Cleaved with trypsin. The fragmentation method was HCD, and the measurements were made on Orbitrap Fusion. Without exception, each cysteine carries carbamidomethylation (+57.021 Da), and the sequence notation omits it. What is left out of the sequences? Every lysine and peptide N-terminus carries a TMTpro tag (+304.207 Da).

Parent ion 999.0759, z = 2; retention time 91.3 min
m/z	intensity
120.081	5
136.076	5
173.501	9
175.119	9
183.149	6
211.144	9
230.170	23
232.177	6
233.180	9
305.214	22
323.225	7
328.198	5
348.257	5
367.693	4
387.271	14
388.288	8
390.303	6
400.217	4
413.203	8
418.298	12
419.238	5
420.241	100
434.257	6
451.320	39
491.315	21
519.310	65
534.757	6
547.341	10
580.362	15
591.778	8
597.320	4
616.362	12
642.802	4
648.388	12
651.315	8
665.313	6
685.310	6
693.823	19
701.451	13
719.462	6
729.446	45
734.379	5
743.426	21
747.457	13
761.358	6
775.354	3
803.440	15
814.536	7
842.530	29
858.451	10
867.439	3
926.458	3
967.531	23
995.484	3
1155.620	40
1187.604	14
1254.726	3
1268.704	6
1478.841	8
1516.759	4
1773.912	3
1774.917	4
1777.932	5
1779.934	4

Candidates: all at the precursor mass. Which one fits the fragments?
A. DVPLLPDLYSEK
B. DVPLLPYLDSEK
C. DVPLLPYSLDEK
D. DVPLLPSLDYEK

Answer: D, DVPLLPSLDYEK. Matched b and y fragment ions: 10 for A, 10 for B, 10 for C and 13 for D.

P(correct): 99%
Fragment matches:
imm Y	136.076
int PL-CO	183.149
int PL	211.144
tag ion	305.214
int PSLD	413.203
b1	420.241
y1	451.320
a2	491.315
b2	519.310
y2	580.362
b3	616.362
a4	701.451
b4	729.446
y3	743.426
a5	814.536
b5	842.530
y4	858.451
y7	1155.620
b9	1254.726
y8	1268.704
y10	1478.841